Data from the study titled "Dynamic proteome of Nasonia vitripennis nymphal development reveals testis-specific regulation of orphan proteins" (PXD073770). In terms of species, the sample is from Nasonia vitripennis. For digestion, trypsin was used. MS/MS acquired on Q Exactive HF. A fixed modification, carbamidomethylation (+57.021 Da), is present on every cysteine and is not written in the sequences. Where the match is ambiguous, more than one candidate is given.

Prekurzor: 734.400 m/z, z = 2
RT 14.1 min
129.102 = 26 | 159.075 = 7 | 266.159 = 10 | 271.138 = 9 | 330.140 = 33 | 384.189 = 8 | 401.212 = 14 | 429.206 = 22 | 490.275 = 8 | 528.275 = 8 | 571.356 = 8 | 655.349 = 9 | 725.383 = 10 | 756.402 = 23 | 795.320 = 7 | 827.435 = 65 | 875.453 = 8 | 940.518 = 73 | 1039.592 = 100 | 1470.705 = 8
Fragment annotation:
655.349 y5
756.402 y6
827.435 y7
940.518 y8
1039.592 y9
159.075 b2
330.140 b4
429.206 b5
528.275 b6
129.102 y1-H2O
266.159 y2-H2O
401.212 a5
271.138 NGV internal
Leading candidate: ASNGVVLATENKHK (near certain)
Theoretical neutral mass: 1466.7841 Da; Share of listed intensity explained: 88%; Bonds covered: 7 of 13; Taxon: Nasonia vitripennis; Residues the ladder does not order: A1-S2, N3-G4, E10-K14